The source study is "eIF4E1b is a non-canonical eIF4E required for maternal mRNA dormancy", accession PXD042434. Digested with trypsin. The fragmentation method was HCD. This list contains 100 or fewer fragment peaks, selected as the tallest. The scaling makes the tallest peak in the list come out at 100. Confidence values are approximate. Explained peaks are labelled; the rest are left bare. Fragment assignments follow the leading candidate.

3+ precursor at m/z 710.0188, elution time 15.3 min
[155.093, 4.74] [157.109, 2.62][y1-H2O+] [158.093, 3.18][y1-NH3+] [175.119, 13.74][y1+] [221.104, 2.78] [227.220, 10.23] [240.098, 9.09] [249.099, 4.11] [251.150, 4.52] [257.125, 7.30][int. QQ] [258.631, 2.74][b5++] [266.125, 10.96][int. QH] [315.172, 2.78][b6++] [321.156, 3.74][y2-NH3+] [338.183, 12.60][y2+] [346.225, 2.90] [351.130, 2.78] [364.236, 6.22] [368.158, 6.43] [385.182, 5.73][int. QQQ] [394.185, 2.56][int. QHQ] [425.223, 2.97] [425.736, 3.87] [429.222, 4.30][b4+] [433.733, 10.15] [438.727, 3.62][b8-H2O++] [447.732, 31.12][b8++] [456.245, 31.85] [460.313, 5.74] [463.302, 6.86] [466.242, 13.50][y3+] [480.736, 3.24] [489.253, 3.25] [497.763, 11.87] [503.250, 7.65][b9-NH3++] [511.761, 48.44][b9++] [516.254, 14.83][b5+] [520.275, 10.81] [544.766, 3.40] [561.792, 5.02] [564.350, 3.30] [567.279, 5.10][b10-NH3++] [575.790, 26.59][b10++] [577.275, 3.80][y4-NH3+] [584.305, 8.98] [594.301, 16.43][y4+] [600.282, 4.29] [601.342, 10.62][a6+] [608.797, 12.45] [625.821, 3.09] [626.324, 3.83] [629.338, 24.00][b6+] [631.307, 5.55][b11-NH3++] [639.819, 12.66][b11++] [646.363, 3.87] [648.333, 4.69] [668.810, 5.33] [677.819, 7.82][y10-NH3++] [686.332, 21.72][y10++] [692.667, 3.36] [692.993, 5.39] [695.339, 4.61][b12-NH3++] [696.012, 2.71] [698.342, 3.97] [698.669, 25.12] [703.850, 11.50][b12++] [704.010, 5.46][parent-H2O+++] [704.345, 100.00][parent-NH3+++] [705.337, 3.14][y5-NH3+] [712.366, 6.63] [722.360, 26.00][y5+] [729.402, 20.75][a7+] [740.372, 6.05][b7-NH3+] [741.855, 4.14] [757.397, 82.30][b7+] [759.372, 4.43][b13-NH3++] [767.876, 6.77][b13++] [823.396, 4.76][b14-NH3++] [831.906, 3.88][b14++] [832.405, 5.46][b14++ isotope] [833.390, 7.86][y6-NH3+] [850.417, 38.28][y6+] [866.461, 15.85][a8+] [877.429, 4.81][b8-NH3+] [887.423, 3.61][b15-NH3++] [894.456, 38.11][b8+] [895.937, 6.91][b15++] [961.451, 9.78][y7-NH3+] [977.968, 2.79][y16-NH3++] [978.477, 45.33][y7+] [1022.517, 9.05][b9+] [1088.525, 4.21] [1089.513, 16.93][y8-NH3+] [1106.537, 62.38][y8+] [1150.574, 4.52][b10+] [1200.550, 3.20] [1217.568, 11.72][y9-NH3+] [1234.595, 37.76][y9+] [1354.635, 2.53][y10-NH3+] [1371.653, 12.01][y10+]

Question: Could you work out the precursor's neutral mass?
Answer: The calculation (m/z − 1.00728) × 3 returns 2127.035 Da.

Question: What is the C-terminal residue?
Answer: R, that is, arginine.

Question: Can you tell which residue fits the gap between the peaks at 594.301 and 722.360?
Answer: Taking the difference yields 128.059, in agreement with glutamine (Q), residue mass 128.059.

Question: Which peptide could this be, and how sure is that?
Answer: RSGQSLQHQQQQQQQYR (secure, 99%)

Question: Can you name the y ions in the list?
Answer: y1, y2, y3, y4, y5, y6, y7, y8, y9 and y10.

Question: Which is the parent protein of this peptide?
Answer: Eukaryotic translation initiation factor 4 gamma 1-like isoform X1 (eif4g1b, A0AC58HE06), residues 759 to 775.